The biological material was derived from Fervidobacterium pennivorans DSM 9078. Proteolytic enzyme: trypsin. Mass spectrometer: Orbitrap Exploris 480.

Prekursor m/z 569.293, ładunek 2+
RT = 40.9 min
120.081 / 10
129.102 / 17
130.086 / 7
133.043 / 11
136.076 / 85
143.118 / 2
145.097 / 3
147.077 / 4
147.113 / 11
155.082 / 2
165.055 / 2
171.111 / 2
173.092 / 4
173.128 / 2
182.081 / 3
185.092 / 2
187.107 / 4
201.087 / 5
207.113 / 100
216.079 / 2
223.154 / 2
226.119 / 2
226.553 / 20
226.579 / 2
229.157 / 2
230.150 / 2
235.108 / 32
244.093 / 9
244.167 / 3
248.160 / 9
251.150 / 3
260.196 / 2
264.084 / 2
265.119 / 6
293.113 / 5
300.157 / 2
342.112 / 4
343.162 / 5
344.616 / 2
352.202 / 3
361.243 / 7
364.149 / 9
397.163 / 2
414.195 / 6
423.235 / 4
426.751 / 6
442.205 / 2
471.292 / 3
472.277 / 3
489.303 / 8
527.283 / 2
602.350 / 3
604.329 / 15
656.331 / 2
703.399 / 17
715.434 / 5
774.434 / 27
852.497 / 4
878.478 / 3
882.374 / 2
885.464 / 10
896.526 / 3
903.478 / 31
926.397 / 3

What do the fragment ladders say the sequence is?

Neutral precursor mass: 1136.571 Da, from m/z 569.293 at charge 2+.

Stepping through the y ions from the C-terminus, beginning from water plus a proton (19.018):
y1 147.113: +128.095 = K
y2 248.160: +101.047 = T
y3 361.243: +113.083 = L/I
y4 489.303: +128.060 = Q
y5 604.329: +115.026 = D
y6 703.399: +99.070 = V
y7 774.434: +71.035 = A
y8 903.478: +129.044 = E
Delta mass, final y ion to intact peptide (MH+): 234.10 = perhaps A + Y, or F + S, or H + P (order unknown)

Beginning at a proton (1.007), read the b ions from the N-terminus:
b2 235.108: +234.101 = perhaps A + Y, or F + S, or H + P (order unknown)
b3 364.149: +129.041 = E

Sequence with mass gaps: <gap 234.101>EAVDQLTK. Mass does not tell L from I, so L stands for either.

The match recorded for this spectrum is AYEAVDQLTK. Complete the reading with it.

- AY: calculated 234.100, observed 234.101
Peptide mass: 1136.571 Da (calculated).

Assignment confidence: secure, 99%
Assignments: y1 at 147.113 | y2 at 248.160 | y3 at 361.243 | y4 at 489.303 | y5 at 604.329 | y6 at 703.399 | y6++ at 352.202 | y7 at 774.434 | y8 at 903.478 | b2 at 235.108 | b3 at 364.149 | y1-H2O at 129.102 | y1-NH3 at 130.086 | y2-H2O at 230.150 | y4-H2O at 471.292 | y4-NH3 at 472.277 | y8-H2O at 885.464 | a2 at 207.113 | internal-AV-CO at 143.118 | internal-AV at 171.111 | internal-EA-CO at 173.092 | internal-EA at 201.087 | internal-DQ at 244.093 | internal-YE-CO at 265.119 | internal-YE at 293.113 | internal-EAV at 300.157 | internal-VDQ at 343.162 | internal-AVDQ at 414.195 | imm. Y at 136.076